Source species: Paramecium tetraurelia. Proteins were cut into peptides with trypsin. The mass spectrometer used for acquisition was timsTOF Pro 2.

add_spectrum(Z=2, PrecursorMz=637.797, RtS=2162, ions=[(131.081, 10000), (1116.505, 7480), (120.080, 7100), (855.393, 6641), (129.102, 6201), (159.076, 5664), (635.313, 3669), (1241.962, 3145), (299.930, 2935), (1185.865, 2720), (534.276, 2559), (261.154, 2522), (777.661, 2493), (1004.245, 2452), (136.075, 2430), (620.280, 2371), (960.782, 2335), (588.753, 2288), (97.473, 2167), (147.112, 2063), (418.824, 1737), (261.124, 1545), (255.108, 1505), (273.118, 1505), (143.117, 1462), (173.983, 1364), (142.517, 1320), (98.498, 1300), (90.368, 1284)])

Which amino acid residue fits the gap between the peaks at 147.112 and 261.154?
The peaks are 114.042 apart, matching asparagine (N) with residue mass 114.043.

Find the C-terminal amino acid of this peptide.
Lysine (K).

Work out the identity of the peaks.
{"y1 +K": 147.112, "y2 +N": 261.154, "y5 +TC(cam)I": 635.313, "y7 +GY": 855.393, "y10 +GGF": 1116.505, "b2 +SA": 159.076, "b4 +GG": 273.118, "y1-H2O": 129.102, "b4-H2O": 255.108, "a2": 131.081, "imm. F": 120.080, "imm. Y": 136.075}

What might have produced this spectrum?
SAGGFGYTC(cam)INK
Reliability: secure, 99%

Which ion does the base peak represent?
The m/z 131.081 peak is a2, meaning the first 2 residues (SA), charge 1+, minus CO.